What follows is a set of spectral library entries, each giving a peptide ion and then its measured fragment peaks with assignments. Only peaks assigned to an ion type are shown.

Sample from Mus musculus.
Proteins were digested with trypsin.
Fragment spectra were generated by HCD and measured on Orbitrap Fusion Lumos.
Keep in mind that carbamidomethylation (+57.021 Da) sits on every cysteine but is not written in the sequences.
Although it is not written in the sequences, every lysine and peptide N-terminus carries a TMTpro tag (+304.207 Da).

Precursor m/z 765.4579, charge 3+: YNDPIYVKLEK
136.076	11	immonium Y
183.149	6	int PI-CO
211.145	5	int PI
305.215	28	whole tag
374.209	6	int PIY
440.283	10	a1
451.320	30	y1
468.279	18	b1
562.353	4	y2-H2O
563.380	7	y4²⁺
580.362	23	y2
582.322	13	b2
612.914	4	y5²⁺
693.448	23	y3
697.348	100	b3
794.403	6	b4
799.514	24	y8²⁺
800.015	33	y8²⁺ M+1
801.462	8	b8²⁺
879.491	6	a5
905.577	8	int PIYVK
907.486	20	b5
1018.662	5	int PIYVKL
1125.754	13	y4
1169.617	9	b7
1224.813	5	y5
1387.881	7	y6
P(correct): 99%

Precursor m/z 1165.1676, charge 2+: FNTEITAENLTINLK
305.214	30	whole tag
451.321	80	y1
452.283	60	b1
564.405	64	y2
566.326	42	b2
667.381	28	b3
678.447	71	y3
791.534	42	y4
796.419	100	b4
909.499	76	b5
P(correct): 99%